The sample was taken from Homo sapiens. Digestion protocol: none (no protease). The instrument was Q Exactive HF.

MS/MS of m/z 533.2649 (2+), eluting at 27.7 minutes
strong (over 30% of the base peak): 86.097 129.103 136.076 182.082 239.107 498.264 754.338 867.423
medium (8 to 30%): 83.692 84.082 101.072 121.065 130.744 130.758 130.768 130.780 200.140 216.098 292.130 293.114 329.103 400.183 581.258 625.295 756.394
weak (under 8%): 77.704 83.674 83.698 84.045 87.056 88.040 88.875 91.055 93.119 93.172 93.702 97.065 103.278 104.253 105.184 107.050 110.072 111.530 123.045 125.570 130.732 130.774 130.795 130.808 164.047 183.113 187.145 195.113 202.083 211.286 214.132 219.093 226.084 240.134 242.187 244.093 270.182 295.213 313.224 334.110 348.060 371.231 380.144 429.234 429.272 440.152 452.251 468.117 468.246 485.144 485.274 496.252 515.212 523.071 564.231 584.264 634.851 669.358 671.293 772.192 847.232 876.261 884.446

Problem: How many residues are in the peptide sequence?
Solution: 9 residues long.

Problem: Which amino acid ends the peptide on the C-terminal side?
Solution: Y, tyrosine.

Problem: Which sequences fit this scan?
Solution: IKENPSSQY
ID confidence: 99%
Close rivals: none found

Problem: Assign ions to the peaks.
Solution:
84.045: immonium E-H2O
84.082: immonium K-NH3
86.097: immonium L/I
87.056: immonium N
101.072: immonium Q
136.076: immonium Y
182.082: y1
242.187: b2
292.130: y2-H2O
293.114: y2-NH3
371.231: b3
380.144: y3-NH3
400.183: int. PSSQ
468.246: b4-NH3
485.274: b4
564.231: y5-NH3
581.258: y5
669.358: b6
756.394: b7
867.423: b8-NH3
884.446: b8
Likely co-fragmented peptide: AKLEERTGY, charge 2, m/z 533.78; its peaks: b2 200.140, b3 313.224, y4 496.252, y5 625.295, y6 754.338